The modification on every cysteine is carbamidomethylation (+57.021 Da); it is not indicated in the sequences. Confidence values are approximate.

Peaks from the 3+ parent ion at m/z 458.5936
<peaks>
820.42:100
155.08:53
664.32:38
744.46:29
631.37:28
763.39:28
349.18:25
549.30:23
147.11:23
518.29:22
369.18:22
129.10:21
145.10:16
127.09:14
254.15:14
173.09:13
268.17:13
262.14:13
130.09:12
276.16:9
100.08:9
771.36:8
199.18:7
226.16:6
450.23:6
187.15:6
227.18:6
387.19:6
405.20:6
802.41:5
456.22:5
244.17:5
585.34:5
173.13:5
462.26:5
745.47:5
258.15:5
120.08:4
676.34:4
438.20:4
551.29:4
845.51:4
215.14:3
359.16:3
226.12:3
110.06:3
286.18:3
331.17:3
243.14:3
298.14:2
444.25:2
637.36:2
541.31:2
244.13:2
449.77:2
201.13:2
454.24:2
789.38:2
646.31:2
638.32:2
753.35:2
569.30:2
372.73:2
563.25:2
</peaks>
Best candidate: KSMESLLNVQPK, very likely
Chemical formula: C59H104N16O19S; Matched intensity: 12%; Backbone bonds with an ion: 6 of 11; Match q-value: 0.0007; Precursor neutral mass: 1372.759 Da; Stretches of unproven order: K1-E4, N8-Q10
Assignments:
mz,ion
129.10,y1-H2O
130.09,y1-NH3
147.11,y1
226.16,y2-H2O
244.17,y2
449.77,y8++
563.25,b5
585.34,y5
676.34,b6
Probable second peptide in the scan: ATLLLEEK (2+), giving b2 173.09, y2 276.16, b3 286.18, y3 405.20, y4 518.29, y5 631.37, y6 744.46, y7 845.51

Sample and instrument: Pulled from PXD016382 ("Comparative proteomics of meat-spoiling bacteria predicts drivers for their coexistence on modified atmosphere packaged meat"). Recorded for this sample: material: bacterial cells; medium: meat simulation medium; time: exponential growth phase. Digestion of the proteins employed trypsin. Acquisition details: instrument Q Exactive HF-X, fragmentation HCD.